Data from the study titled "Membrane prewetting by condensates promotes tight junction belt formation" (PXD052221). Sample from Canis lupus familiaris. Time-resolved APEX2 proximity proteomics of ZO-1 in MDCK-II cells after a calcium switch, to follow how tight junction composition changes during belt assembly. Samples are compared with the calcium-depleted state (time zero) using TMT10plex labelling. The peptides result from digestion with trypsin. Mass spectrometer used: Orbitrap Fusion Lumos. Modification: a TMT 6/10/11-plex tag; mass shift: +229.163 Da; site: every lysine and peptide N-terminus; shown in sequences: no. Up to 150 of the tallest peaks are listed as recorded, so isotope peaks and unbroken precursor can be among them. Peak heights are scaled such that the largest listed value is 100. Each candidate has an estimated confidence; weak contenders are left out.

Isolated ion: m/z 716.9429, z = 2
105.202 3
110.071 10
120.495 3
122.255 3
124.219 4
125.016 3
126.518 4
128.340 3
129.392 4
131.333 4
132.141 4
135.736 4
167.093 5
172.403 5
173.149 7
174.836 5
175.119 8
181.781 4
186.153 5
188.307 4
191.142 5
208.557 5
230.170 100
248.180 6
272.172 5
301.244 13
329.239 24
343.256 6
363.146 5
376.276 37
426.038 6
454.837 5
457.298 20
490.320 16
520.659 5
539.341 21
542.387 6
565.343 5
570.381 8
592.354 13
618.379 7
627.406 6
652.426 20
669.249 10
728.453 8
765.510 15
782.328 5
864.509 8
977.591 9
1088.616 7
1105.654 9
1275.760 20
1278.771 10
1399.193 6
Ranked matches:
* VQLGTISEK (prob. 99%)
Molecular formula: C58[13C]8H115N13[15N]2O19; Mass error: +0.7 ppm; Share of listed intensity explained: 43%; Bond coverage: 7 of 8; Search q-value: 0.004; Order not shown by the fragments: S7-E8
Identified fragments: 376.276: y1+, 592.354: y3+, 329.239: b1+, 457.298: b2+, 570.381: b3+, 627.406: b4+, 728.453: b5+, 301.244: a1+, 542.387: a3+, 230.170: cleaved tag